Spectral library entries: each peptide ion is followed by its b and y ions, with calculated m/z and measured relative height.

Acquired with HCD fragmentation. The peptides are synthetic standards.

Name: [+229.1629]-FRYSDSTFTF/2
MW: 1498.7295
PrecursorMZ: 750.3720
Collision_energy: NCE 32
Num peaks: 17
166.086 250 y1+
267.134 549 y2+
377.239 30 b1+
414.202 20 y3+
449.735 999 b5++
493.251 120 b6++
533.340 50 b2+
543.775 509 b7++
617.309 939 b8++
667.833 909 b9++
783.435 30 b4+
898.462 290 b5+
985.494 90 b6+
1086.542 350 b7+
1123.505 30 y9+
1233.610 340 b8+
1334.658 40 b9+

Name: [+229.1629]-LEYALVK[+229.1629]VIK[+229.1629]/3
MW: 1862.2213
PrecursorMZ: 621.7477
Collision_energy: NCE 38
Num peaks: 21
343.254 669 b1+
376.276 999 y1+
472.297 789 b2+
473.347 509 y4++
489.360 719 y2+
522.881 430 y5++
579.423 410 y6++
588.428 709 y3+
614.941 529 y7++
635.360 360 b3+
638.407 919 b7++
687.942 599 b8++
696.473 619 y8++
706.397 450 b4+
744.484 290 b9++
760.994 689 y9++
819.481 360 b5+
918.550 240 b6+
945.686 170 y4+
1044.755 80 y5+
1157.839 30 y6+

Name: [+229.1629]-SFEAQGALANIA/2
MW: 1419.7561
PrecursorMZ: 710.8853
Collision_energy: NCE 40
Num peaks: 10
203.139 90 y2+
317.202 100 b1+
464.271 140 b2+
593.313 599 b3+
664.350 460 b4+
792.409 260 b5+
849.430 779 b6+
920.468 999 b7+
1033.552 150 b8+
1104.589 50 b9+

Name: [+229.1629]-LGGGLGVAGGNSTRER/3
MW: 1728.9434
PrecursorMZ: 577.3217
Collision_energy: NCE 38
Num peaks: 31
175.119 310 y1+
281.159 30 y4++
304.162 40 y2+
324.675 20 y5++
343.254 120 b1+
381.696 30 y6++
400.276 40 b2+
410.207 50 y7++
438.718 80 y8++
457.297 30 b3+
474.236 150 y9++
514.319 360 b4+
523.771 30 y10++
552.281 70 y11++
561.310 20 y4+
608.823 30 y12++
627.403 150 b5+
637.334 30 y13++
648.342 30 y5+
665.845 40 y14++
684.424 999 b6+
694.355 450 y15++
713.902 90 b14++
778.423 270 b15++
783.493 250 b7+
819.407 20 y7+
854.530 60 b8+
876.428 90 y8+
911.551 20 b9+
947.465 100 y9+
1103.555 20 y11+

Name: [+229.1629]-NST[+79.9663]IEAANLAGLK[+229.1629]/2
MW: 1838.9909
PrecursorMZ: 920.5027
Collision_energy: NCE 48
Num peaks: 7
344.213 999 b1+
376.276 709 y1+
431.245 350 b2+
489.360 170 y2+
546.381 320 y3+
617.418 200 y4+
730.502 60 y5+

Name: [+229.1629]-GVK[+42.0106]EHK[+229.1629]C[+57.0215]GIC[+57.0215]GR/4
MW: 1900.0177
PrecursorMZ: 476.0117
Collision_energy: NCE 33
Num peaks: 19
175.119 400 y1+
386.260 200 b2+
392.171 200 y3+
393.913 599 b6+++
406.213 340 y8+++
411.737 719 b5++
447.257 150 b7+++
466.264 609 b8+++
503.959 340 b9+++
505.929 240 y10+++
540.286 999 y7++
556.366 470 b3+
557.302 180 b10+++
562.277 400 y5+
576.309 160 b11+++
608.816 539 y8++
673.337 450 y9++
685.408 609 b4+
722.307 629 y6+

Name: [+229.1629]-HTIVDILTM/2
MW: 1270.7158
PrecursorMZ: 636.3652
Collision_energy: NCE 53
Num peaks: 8
150.058 350 y1+
251.106 120 y2+
367.229 819 b1+
398.232 30 b5++
468.277 999 b2+
581.361 390 b3+
680.429 150 b4+
795.456 500 b5+

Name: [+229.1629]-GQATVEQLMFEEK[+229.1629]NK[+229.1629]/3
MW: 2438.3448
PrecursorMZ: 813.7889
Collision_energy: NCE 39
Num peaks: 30
287.192 400 b1+
376.276 569 y1+
415.250 669 b2+
424.292 240 y3++
486.287 619 b3+
488.813 210 y4++
490.319 480 y2+
553.335 100 y5++
587.335 999 b4+
626.869 180 y6++
686.403 689 b5+
692.389 110 y7++
748.931 90 y8++
812.960 60 y9++
815.446 659 b6+
847.577 220 y3+
877.482 70 y10++
943.505 689 b7+
975.524 50 b13++
976.619 190 y4+
1013.058 40 y13++
1032.545 50 b14++
1056.589 270 b8+
1105.662 160 y5+
1187.629 110 b9+
1252.730 190 y6+
1334.698 50 b10+
1383.771 130 y7+
1463.740 50 b11+
1496.855 50 y8+

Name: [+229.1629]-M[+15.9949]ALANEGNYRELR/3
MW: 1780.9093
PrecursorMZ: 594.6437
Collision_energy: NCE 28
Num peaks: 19
175.119 240 y1+
287.177 10 y4++
288.203 999 y2+
368.709 30 y5++
377.206 40 b1+
417.246 20 y3+
448.243 60 b2+
454.241 729 y7++
518.762 20 y8++
561.327 70 b3+
611.302 30 y10++
632.364 60 b4+
667.844 30 y11++
683.343 20 b10++
703.363 120 y12++
746.407 30 b5+
747.864 370 b11++
804.406 60 b12++
875.449 50 b6+

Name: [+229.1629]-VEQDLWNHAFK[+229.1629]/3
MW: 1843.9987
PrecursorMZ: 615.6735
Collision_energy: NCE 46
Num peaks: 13
329.239 190 b1+
366.224 40 y4++
376.276 250 y1+
458.281 200 b2+
523.344 350 y2+
586.340 110 b3+
594.381 280 y3+
701.367 999 b4+
731.440 40 y4+
814.451 200 b5+
845.483 20 y5+
1000.530 30 b6+
1114.573 40 b7+

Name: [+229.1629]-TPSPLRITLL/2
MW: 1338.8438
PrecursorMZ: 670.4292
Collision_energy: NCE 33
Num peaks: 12
245.186 60 y2+
331.218 979 b1+
441.274 200 b6++
497.816 60 b7++
505.324 40 y9++
515.303 130 b3+
548.340 140 b8++
604.882 340 b9++
725.440 60 b5+
825.556 70 y7+
912.588 30 y8+
1009.640 999 y9+

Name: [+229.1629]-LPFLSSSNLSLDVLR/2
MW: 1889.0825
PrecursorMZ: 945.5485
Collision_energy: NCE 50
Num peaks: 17
175.119 999 y1+
288.203 140 y2+
343.254 639 b1+
387.271 529 y3+
440.307 100 b2+
502.298 50 y4+
587.375 290 b3+
615.382 30 y5+
700.460 110 b4+
702.414 40 y6+
787.492 50 b5+
815.499 30 y7+
874.524 10 b6+
929.541 10 y8+
961.556 20 b7+
1075.599 20 b8+
1190.638 10 y11+

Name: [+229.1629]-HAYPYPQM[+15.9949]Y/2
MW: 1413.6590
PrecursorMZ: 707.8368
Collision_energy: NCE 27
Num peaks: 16
329.117 220 y2+
349.695 30 b4++
367.229 100 b1+
431.226 80 b5++
438.266 220 b2+
457.175 30 y3+
479.753 20 b6++
543.782 100 b7++
554.228 509 y4+
601.330 669 b3+
617.300 50 b8++
698.382 80 b4+
717.291 20 y5+
814.344 70 y6+
861.446 999 b5+
1086.557 130 b7+

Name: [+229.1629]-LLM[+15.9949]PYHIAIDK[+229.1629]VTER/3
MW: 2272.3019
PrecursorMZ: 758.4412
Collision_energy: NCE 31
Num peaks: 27
175.119 749 y1+
343.254 410 b1+
405.209 100 y3+
431.271 999 y5++
456.338 390 b2+
500.778 430 b6++
504.278 70 y4+
545.327 70 y7++
557.320 130 b7++
580.845 110 y8++
592.839 250 b8++
603.374 340 b3+
637.388 200 y9++
705.917 230 y10++
706.894 50 b10++
787.449 70 y11++
835.975 400 y12++
861.536 220 y5+
863.490 150 b5+
909.493 60 y13++
935.057 70 b12++
966.035 80 y14++
976.562 170 y6+
1050.102 110 b14++
1089.646 110 y7+
1160.684 380 y8+
1273.768 140 y9+